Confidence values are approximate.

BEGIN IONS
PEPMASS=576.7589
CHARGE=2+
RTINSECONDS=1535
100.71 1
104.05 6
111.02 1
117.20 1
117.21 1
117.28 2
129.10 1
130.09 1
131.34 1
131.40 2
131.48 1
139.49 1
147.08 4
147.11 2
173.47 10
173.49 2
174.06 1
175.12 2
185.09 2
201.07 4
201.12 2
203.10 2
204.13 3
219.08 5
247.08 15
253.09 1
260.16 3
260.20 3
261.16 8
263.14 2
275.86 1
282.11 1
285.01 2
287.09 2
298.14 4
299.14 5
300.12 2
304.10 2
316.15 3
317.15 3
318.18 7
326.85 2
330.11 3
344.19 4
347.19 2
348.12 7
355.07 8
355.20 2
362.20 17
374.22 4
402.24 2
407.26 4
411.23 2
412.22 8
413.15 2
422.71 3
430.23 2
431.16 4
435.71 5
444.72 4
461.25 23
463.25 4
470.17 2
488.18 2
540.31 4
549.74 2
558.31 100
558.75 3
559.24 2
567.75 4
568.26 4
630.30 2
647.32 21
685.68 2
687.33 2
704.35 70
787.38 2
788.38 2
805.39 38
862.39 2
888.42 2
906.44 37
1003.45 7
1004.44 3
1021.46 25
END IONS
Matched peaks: 175.12 [y1 +R], 374.22 [y3 +QA], 461.25 [y4 +S], 647.32 [y5 +W], 704.35 [y6 +G], 805.39 [y7 +T], 906.44 [y8 +T], 1021.46 [y9 +D], 247.08 [b2 +MD], 348.12 [b3 +T], 630.30 [y5-NH3], 687.33 [y6-NH3], 787.38 [y7-H2O], 788.38 [y7-NH3], 888.42 [y8-H2O], 444.72 [y8-H2O++], 1003.45 [y9-H2O], 1004.44 [y9-NH3], 330.11 [b3-H2O], 431.16 [b4-H2O], 488.18 [b5-H2O], 219.08 [a2], 567.75 [parent-H2O++], 568.26 [parent-NH3++], 185.09 [TT-H2O internal], 203.10 [TT internal], 104.05 [imm M]
Putative peptide: MDTTGWSQAR
Est. probability: 99%
Molecular formula: C47H73N15O17S
Calculated mass: 1151.5030 Da
Matched intensity: 52%
Cleavages seen: 8 of 9
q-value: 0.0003

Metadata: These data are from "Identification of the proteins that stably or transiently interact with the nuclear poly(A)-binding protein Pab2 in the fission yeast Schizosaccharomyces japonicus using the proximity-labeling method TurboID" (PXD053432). Species of origin: Schizosaccharomyces japonicus. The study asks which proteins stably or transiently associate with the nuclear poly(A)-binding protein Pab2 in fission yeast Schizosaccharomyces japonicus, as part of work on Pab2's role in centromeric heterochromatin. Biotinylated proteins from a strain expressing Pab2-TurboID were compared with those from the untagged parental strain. Cells lysed in RIPA buffer; biotinylated proteins captured on streptavidin beads, trypsin-digested, desalted on SOLAµ plates; label-free nanoLC-MS/MS (Easy-nLC 1200, 60-min C18 gradient) on Orbitrap Fusion; MaxQuant search. Conditions of this sample: material: vegetative cells; genotype: Pab2-TurboID fusion; treatment: bait: Pab2-TurboID proximity labeling; extract: streptavidin enrichment of biotinylated proteins. Proteolysis: trypsin. MS instrument: Orbitrap Fusion | fragmentation: HCD.